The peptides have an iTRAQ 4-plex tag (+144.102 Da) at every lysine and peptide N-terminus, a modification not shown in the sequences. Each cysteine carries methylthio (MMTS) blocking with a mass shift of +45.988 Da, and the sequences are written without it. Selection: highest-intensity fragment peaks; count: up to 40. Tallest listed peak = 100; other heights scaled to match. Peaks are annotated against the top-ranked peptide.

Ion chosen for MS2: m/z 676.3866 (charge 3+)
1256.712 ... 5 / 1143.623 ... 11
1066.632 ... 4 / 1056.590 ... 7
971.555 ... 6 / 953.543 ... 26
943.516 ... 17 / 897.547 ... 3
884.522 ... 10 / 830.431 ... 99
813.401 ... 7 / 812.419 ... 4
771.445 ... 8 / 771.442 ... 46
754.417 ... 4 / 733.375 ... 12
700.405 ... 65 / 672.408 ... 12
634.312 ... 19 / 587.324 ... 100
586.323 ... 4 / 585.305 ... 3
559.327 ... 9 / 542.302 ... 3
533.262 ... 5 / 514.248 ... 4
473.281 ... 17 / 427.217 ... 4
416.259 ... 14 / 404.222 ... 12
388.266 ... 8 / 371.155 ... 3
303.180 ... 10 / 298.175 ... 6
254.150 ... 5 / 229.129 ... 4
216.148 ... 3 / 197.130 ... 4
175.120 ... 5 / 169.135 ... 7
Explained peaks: y1+ +R = 175.120 | y4+ +SAA = 404.222 | y5+ +E = 533.262 | y6+ +T = 634.312 | y7+ +V = 733.375 | y8+ +P = 830.431 | y9+ +L = 943.516 | y10+ +L = 1056.590 | y11+ +S = 1143.623 | y12+ +L = 1256.712 | b1+ +A = 216.148 | b2+ +S = 303.180 | b3+ +I = 416.259 | b4+ +G = 473.281 | b5+ +N = 587.324 | b6+ +L = 700.405 | b7+ +A = 771.445 | b8+ +L = 884.522 | b9+ +S = 971.555 | y2-NH3+ = 229.129 | y8-H2O+ = 812.419 | y8-NH3+ = 813.401 | b7-NH3+ = 754.417 | b9-H2O+ = 953.543 | b10-H2O+ = 1066.632 | a3+ = 388.266 | a5+ = 559.327 | a6+ = 672.408 | int PVT = 298.175 | int PVTE = 427.217 | int PVTES = 514.248
Call: ASIGNLALSLLPVTESAAR
Confidence: firm, 99%
Mass error: -8.1 ppm | Protein's organism: Acidithiobacillus ferrooxidans | Observed mass: 2026.138 Da | Residues the ladder does not order: S16-A18

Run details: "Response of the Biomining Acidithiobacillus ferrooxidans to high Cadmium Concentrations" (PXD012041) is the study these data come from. Sample: Acidithiobacillus ferrooxidans ATCC 53993. The sample: strain: ATCC 53993; material: cells; itraq mix: control (114), adapted to 100 mM CdSO4 (115), 60 min shock in 75 mM CdSO4 (116). The peptides come from proteins digested with trypsin. MS instrument: TripleTOF 5600.